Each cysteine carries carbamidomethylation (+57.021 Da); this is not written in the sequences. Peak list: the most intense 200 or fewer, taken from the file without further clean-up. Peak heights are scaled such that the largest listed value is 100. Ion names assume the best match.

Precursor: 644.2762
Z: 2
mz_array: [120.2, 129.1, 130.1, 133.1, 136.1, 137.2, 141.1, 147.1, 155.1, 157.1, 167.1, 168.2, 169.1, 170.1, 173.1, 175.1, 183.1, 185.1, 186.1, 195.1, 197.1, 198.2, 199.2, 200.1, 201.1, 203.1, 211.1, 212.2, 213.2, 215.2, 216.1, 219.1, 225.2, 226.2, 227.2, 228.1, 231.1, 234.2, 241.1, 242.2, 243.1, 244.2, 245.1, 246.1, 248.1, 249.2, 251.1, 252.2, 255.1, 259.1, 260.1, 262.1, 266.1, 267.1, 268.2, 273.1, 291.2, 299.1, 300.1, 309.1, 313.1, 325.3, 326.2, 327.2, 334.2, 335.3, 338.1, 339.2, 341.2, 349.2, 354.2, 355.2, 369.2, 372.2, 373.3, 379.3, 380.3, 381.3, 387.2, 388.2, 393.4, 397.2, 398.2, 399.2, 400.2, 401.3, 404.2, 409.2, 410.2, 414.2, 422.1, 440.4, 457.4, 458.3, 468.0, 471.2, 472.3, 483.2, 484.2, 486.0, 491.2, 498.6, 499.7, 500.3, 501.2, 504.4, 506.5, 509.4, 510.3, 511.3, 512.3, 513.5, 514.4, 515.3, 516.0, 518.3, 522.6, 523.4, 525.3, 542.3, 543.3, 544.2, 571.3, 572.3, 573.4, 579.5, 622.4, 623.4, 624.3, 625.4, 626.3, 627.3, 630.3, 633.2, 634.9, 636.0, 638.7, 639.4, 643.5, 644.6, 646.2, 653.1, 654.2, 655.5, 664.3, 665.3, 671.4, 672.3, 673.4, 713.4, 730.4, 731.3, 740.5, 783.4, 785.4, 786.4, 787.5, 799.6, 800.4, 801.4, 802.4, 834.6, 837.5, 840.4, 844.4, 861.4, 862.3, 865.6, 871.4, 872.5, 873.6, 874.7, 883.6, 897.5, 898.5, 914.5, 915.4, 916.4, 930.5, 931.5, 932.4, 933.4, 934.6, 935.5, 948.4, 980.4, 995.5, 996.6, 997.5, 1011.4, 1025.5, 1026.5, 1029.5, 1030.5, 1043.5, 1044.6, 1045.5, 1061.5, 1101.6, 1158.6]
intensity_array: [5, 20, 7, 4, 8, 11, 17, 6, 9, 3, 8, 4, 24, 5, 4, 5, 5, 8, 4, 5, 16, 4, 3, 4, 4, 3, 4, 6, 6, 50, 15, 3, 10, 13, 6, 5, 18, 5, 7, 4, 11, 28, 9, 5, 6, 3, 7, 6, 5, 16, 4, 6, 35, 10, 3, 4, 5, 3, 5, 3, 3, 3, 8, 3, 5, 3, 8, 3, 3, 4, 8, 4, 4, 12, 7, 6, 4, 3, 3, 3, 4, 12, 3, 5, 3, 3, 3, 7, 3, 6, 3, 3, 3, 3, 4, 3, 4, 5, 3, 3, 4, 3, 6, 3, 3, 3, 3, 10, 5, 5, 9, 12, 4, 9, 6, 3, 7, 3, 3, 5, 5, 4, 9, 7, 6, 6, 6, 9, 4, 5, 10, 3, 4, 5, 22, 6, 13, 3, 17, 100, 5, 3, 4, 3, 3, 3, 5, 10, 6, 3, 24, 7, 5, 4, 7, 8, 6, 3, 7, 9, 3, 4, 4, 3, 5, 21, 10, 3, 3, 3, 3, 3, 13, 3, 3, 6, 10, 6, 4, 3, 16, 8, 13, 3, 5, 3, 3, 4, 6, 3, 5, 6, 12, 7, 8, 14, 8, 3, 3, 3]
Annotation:
- y1-H2O, 137.2
- y1, 155.1
- y2-NH3, 195.1
- y2, 212.2
- a2, 231.1
- b2-H2O, 241.1
- b2, 259.1
- y3-NH3, 309.1
- y3, 326.2
- b3-H2O, 338.1
- y4-H2O, 379.3
- y4, 397.2
- y4 M+1, 398.2
- a4, 399.2
- b4-H2O, 409.2
- y5, 512.3
- y6-H2O, 625.4
- y6-NH3, 626.3
- y7-NH3, 713.4
- y7, 730.4
- y7 M+1, 731.3
- y8-NH3, 844.4
- y8, 861.4
- y8 M+1, 862.3
- y9-NH3, 915.4
- y9-NH3 M+1, 916.4
- y9, 932.4
- y9 M+1, 933.4
- y10, 1029.5
- y10 M+1, 1030.5
- y11, 1158.6
Candidate peptides:
* EEPAMSMDANGK(+8)	99%
Modifications: a heavy SILAC label on K12; Elemental formula: C44[13C]6H82N12[15N]2O21S2; Calculated mass: 1286.5362 Da; Error: +1.2 ppm; Share of listed intensity explained: 20%; Protein: Coatomer subunit beta' (COPB2, P35606); Residues: 302-313; Protein's organism: Homo sapiens

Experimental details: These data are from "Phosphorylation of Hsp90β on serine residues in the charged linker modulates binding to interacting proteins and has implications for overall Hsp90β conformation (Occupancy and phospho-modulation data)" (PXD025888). The sample material stems from Homo sapiens. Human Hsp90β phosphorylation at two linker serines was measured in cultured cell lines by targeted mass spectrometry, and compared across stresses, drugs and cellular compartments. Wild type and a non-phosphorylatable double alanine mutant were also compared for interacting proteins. What were the spectra measured on? Orbitrap Fusion. Low-resolution MS/MS; allow 0.5 m/z on fragment masses.